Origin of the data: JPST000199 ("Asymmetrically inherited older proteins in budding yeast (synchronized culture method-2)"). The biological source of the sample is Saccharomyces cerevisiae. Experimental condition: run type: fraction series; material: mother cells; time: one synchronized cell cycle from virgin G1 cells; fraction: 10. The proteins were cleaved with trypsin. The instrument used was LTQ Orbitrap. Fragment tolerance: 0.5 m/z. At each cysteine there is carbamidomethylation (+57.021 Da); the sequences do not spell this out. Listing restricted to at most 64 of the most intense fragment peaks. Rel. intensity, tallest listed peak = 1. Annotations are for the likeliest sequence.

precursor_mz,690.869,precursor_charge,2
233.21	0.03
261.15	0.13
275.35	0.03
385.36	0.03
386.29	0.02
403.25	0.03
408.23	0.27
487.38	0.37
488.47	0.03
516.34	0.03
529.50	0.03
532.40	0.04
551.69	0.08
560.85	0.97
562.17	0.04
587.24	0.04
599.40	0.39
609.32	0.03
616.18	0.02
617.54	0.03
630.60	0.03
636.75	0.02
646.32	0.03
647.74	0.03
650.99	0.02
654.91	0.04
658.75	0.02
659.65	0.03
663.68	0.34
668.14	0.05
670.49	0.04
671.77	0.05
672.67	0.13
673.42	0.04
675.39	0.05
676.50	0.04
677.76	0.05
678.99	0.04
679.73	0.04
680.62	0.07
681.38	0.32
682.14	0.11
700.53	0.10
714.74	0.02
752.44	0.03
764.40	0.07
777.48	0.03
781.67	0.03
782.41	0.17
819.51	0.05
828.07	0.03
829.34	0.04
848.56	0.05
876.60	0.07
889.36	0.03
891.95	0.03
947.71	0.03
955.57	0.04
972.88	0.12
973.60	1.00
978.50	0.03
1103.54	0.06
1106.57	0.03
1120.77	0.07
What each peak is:
y9 973.60
y10 2+ 560.85
y9 2+ 487.38
precursor-H2O 2+ 681.38
b3 408.23
b2 261.15
y10 1120.77
y8 876.60
b6 675.39
y7 819.51
a2 233.21
Hits:
1) MEFPGLTPVQQK(+6.02), confident
Mods: a heavy SILAC label on K12
Formula: C56[13C]6H99N15O18S
Monoisotopic mass: 1379.7215 Da
Matched intensity: 52%
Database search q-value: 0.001
Precursor neutral mass: 1379.723 Da
Order not shown by the fragments: M1-E2, T7-K12